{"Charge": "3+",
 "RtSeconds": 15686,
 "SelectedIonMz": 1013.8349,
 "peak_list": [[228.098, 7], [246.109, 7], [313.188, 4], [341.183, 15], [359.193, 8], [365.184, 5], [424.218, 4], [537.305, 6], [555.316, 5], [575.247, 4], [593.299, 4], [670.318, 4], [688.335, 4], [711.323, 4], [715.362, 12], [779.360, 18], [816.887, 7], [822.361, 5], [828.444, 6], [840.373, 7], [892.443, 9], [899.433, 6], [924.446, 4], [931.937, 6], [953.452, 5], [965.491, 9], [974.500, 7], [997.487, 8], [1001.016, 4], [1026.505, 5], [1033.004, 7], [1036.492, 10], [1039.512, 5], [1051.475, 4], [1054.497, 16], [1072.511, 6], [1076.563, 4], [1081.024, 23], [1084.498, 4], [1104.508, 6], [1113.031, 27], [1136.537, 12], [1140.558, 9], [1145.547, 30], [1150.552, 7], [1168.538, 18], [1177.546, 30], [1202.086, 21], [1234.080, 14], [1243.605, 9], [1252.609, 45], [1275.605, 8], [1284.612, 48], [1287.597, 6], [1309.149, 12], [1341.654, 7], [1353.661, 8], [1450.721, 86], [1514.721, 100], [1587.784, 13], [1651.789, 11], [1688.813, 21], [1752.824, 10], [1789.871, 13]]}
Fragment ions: 365.184 y3 +M(ox)AK | 593.299 y5 +EV | 779.360 y7 +GE | 892.443 y8 +I | 1039.512 y9 +F | 1140.558 y10 +T | 1514.721 y13 +PNY | 1651.789 y14 +H | 1752.824 y15 +T | 997.487 y17^2 +LQ | 1033.004 y18^2 +A | 1113.031 y19^2 +C(cam) | 1177.546 y20^2 +E | 1234.080 y21^2 +L | 1284.612 y22^2 +T | 246.109 b3 +SAS | 359.193 b4 +L | 715.362 y7-CH4SO | 828.444 y8-CH4SO | 1076.563 y10-CH4SO | 1353.661 y12-CH4SO | 1450.721 y13-CH4SO | 1587.784 y14-CH4SO | 931.937 y16-H2O^2 | 965.491 y17-CH4SO^2 | 1081.024 y19-CH4SO^2 | 1104.508 y19-NH3^2 | 1145.547 y20-CH4SO^2 | 1168.538 y20-H2O^2 | 1202.086 y21-CH4SO^2 | 1252.609 y22-CH4SO^2 | 1275.605 y22-H2O^2 | 228.098 b3-H2O | 341.183 b4-H2O | 555.316 b6-H2O | 313.188 internal-ALQ
Interpretation: SASLITLEC(cam)ALQTHPNYTFIGEEVM(ox)AK (99%)
Mods: carbamidomethylation on C9 and oxidation on M25
Molecular formula: C133H211N33O44S2
Calculated mass: 3038.4729 Da
Error: +3.3 ppm
Intensity explained: 76%
Bond coverage: 17 of 26
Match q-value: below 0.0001
Source protein: Pyrophosphate--fructose 6-phosphate 1-phosphotransferase (BN1205_067980, B9Q857)
Residues: 312-338
Species: Toxoplasma gondii
Observed mass: 3038.483 Da
Order taken from the database: S1-S3, L11-Q12, P15-Y17, G21-E22, E23-V24, M25-K27

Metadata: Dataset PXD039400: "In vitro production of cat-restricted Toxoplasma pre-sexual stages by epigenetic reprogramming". Species in the dataset: Homo sapiens and Toxoplasma gondii RH. Sample details: strain: RH AP2XII-1 mAID / AP2XI-2 mAID; material: infected human foreskin fibroblast cells; genotype: AP2XII-1 and AP2XI-2 conditional double knockdown (auxin-inducible degron); treatment: indole-3-acetic acid (AP2 depletion); time: 48 h; medium: DMEM with 10% fetal bovine serum. The proteins had been digested by trypsin. The instrument used was Q Exactive HF.